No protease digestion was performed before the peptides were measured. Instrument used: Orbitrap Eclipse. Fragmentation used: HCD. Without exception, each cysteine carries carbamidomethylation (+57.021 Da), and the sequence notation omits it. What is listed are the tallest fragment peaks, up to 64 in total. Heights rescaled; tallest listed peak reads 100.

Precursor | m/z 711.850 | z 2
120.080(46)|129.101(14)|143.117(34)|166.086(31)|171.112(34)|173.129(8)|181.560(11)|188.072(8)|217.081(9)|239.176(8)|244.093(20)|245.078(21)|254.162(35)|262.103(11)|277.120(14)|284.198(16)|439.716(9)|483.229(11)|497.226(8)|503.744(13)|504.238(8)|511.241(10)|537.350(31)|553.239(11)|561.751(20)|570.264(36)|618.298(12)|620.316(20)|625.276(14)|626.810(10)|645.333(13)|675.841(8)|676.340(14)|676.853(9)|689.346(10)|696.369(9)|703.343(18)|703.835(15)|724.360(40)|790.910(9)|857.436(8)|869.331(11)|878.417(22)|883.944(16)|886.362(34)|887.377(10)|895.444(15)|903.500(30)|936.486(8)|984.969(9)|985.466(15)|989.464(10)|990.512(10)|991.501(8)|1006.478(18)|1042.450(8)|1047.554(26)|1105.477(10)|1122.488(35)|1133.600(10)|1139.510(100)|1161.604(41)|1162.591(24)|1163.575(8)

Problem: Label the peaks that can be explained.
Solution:
262.103 y2
886.362 y9
1042.450 y10
1139.510 y11
570.264 y11++
626.810 y12++
171.112 b2
284.198 b3
537.350 b5
903.500 b9
1047.554 b11
1161.604 b12
645.333 b13++
244.093 y2-H2O
245.078 y2-NH3
869.331 y9-NH3
1122.488 y11-NH3
561.751 y11-NH3++
618.298 y12-NH3++
143.117 a2
1133.600 a12
703.343 precursor-NH3++
254.162 int. PR
620.316 int. PRPPGD

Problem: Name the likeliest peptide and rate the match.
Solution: GLLPRPPGDSGNQD
Assignment confidence: 99%

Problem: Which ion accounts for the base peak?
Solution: Peak m/z 1139.510 -> y11: the last 11 residues (PRPPGDSGNQD), charge 1+.

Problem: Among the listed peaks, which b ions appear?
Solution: b2, b3, b5, b9, b11, b12 and b13.

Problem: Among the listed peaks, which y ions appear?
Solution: y2, y9, y10, y11 and y12.

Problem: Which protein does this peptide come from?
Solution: Proline-rich protein 4 (PRR4, Q16378), residues 53 to 66.